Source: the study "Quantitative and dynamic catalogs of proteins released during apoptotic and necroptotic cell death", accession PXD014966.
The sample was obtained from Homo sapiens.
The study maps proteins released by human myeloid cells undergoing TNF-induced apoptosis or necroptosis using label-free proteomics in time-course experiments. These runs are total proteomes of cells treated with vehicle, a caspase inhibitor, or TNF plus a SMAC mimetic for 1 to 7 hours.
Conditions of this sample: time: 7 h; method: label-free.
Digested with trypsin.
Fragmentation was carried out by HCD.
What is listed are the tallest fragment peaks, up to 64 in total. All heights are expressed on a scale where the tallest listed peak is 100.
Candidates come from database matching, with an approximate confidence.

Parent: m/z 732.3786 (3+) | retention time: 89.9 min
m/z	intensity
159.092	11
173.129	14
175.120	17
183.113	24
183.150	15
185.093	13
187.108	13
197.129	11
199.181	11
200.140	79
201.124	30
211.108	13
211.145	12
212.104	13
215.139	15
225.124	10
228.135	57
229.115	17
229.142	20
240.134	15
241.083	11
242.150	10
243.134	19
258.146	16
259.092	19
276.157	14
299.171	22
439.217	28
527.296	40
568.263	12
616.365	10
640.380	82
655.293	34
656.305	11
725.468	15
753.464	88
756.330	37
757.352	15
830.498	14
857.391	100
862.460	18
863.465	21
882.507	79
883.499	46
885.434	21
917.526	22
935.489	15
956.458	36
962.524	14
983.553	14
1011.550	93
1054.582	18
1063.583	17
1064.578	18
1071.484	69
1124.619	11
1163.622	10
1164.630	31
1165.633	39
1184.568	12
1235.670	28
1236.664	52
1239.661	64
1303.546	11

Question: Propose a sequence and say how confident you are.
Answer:
- RIQEIIEQ(deam)LDVTTSEYEK (good)

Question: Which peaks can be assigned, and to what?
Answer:
173.13: int. VT-CO
183.11: int. VT-H2O
201.12: int. VT
211.11: y3-H2O(2+)
215.14: int. EI-CO
225.12: int. EI-H2O
241.08: int. EQ(deam)-H2O
242.15: int. IQ
243.13: int. EI
258.15: y2-H2O
259.09: int. EQ(deam)
276.16: y2
439.22: y3
527.30: b4
568.26: y4
640.38: b5
655.29: y5
725.47: a6
753.46: b6
857.39: y7
882.51: b7
956.46: y8
983.55: a8
1011.55: b8
1071.48: y9
1184.57: y10
1239.66: b10

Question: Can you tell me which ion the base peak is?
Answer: The ion at m/z 857.391 is y7, corresponding to the last 7 residues (TTSEYEK), charge 1+.

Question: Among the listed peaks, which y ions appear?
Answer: y2, y3, y4, y5, y7, y8, y9 and y10.

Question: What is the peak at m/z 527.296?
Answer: The m/z 527.296 peak is b4, meaning the first 4 residues (RIQE), charge 1+.

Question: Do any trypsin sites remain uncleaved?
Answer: 1 altogether: after R1.